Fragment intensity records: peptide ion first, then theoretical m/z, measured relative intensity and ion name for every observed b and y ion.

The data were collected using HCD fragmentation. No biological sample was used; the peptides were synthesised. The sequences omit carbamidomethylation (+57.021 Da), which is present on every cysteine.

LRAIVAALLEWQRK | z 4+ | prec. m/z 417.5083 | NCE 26
147.113|69 y(1)
309.180|45 y(4)²⁺
341.230|60 b(3)
430.243|371 y(6)²⁺
454.314|725 b(4)
486.785|339 y(7)²⁺
522.303|575 y(8)²⁺
553.382|222 b(5)
557.822|999 y(9)²⁺
607.356|120 y(10)²⁺
617.352|144 y(4)
624.419|129 b(6)
695.456|71 b(7)
746.394|179 y(5)
859.478|146 y(6)

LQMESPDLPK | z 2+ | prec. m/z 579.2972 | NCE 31
147.113|19 y(1)
242.150|537 b(2)
244.166|295 y(2)
285.168|7 y(5)²⁺
357.250|97 y(3)
373.190|31 b(3)
458.726|6 y(8)²⁺
472.277|8 y(4)
502.233|6 b(4)
569.329|192 y(5)
656.361|231 y(6)
785.404|239 y(7)
914.429|17 b(8)
916.444|999 y(8)
1044.503|34 y(9)

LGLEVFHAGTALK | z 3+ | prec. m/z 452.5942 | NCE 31
147.113|508 y(1)
171.113|600 b(2)
260.197|123 y(2)
349.203|243 y(7)²⁺
422.737|214 y(8)²⁺
472.272|421 y(9)²⁺
489.303|186 y(5)
536.793|506 y(10)²⁺
560.340|422 y(6)
593.335|393 y(11)²⁺
621.846|999 y(12)²⁺
697.399|494 y(7)
844.468|571 y(8)
943.536|374 y(9)
1072.579|143 y(10)

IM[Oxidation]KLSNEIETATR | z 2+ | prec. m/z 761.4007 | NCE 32
175.119|69 y(1)
261.127|196 b(2)
347.204|22 y(3)
389.222|131 b(3)
448.251|112 y(4)
502.306|114 b(4)
577.294|113 y(5)
631.341|456 y(11)²⁺
690.378|153 y(6)
704.859|158 y(12)²⁺
819.421|113 y(7)
933.464|252 y(8)
1020.496|999 y(9)
1133.580|722 y(10)
1261.675|490 y(11)

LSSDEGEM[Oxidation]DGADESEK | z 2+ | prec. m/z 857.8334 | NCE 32
147.113|229 y(1)
201.123|532 b(2)
276.155|132 y(2)
363.187|570 y(3)
492.230|595 y(4)
607.257|524 y(5)
678.294|147 y(6)
718.289|148 b(7)
735.316|999 y(7)
850.342|832 y(8)
997.378|620 y(9)
1126.421|261 y(10)
1183.442|987 y(11)
1312.484|209 y(12)
1514.543|202 y(14)

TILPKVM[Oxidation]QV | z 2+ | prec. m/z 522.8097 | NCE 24
118.086|10 y(1)
215.139|860 b(2)
246.145|28 y(2)
328.223|269 b(3)
359.202|48 y(6)²⁺
393.180|19 y(3)
400.241|2 b(7)²⁺
415.744|348 y(7)²⁺
425.276|3 b(4)
464.270|30 b(8)²⁺
492.249|8 y(4)
620.344|22 y(5)
652.439|8 b(6)
717.396|999 y(6)
799.475|45 b(7)
830.480|701 y(7)
927.533|17 b(8)
943.565|4 y(8)